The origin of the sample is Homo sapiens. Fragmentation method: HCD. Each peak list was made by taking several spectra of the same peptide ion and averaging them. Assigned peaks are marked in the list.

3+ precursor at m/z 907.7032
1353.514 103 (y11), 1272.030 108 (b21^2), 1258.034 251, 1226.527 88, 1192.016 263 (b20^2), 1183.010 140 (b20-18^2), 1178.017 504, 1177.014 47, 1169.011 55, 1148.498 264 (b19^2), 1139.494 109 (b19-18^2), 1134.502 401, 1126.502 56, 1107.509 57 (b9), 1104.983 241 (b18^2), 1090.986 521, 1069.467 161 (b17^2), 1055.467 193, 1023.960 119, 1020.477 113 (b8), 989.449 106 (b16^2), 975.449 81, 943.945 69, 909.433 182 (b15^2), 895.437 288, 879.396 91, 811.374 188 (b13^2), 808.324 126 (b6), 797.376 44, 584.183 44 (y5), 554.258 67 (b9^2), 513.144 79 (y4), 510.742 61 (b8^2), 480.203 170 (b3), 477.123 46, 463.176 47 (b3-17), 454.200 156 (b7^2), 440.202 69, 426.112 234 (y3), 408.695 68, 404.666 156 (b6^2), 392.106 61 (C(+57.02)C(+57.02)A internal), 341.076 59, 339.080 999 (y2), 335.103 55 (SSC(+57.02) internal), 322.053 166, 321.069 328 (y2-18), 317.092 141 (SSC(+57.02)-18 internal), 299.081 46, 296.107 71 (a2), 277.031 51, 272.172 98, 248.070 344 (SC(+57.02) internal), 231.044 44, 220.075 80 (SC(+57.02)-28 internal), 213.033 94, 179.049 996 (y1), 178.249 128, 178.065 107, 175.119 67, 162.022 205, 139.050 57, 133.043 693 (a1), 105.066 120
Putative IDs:
1) C(+57.02)YRPAC(+57.02)VISTC(+57.02)PRPVC(+57.02)C(+57.02)ASSC(+57.02)C(+57.02) (0.99)
Modifications: carbamidomethylation on C1, carbamidomethylation on C6, carbamidomethylation on C11, carbamidomethylation on C16, carbamidomethylation on C17, carbamidomethylation on C21 and carbamidomethylation on C22 | Formula: C106H173N35O35S7 | Calculated monoisotopic mass: 2720.0878 Da | Share of listed intensity explained: 62% | Protein: Keratin-associated protein 4-8 (KRTAP4-8, Q9BYQ9) | Residues: 164-185 | Species: Homo sapiens | Order not shown by the fragments: C1-R3, P4-C6, T10-C11, P12-R13, P14-V15